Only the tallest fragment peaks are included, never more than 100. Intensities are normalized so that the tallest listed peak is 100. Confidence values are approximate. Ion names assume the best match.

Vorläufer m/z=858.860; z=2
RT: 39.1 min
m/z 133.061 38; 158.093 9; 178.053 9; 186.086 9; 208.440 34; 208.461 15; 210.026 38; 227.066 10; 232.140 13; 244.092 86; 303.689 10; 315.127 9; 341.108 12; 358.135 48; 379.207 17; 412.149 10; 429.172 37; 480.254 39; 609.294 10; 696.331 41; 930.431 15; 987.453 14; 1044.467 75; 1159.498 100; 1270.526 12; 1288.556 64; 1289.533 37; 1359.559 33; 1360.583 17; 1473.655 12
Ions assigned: y2 +GR (232.140), y3 +F (379.207), y4 +T (480.254), y5 +E (609.294), y6 +S (696.331), y8 +AY (930.431), y9 +G (987.453), y10 +G (1044.467), y11 +D (1159.498), y12 +E (1288.556), y13 +A (1359.559), b2 +DQ (244.092), b3 +N (358.135), b4 +A (429.172), y1-NH3 (158.093), y12-H2O (1270.526), b2-NH3 (227.066), b3-NH3 (341.108), b4-NH3 (412.149), internal NA (186.086), internal NAE (315.127)
Putative peptide: DQNAEDGGAYSETFGR
Confidence in the match: 99%
Other contenders: none found
Calculated mass: 1715.7023 Da; Explained intensity: 76%; Bonds covered: 12 of 15; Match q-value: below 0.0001; Protein match: Sortase-like protein (RAM_00195, A0A9R0U4L8); Position in protein: 263-278; Residues whose order the peaks leave open: D1-Q2, A9-Y10, G15-R16

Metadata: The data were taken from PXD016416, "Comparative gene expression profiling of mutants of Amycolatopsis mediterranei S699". The sample is from Amycolatopsis mediterranei S699. Conditions of this sample: material: cells. The peptides result from digestion with trypsin. Recorded on Q Exactive.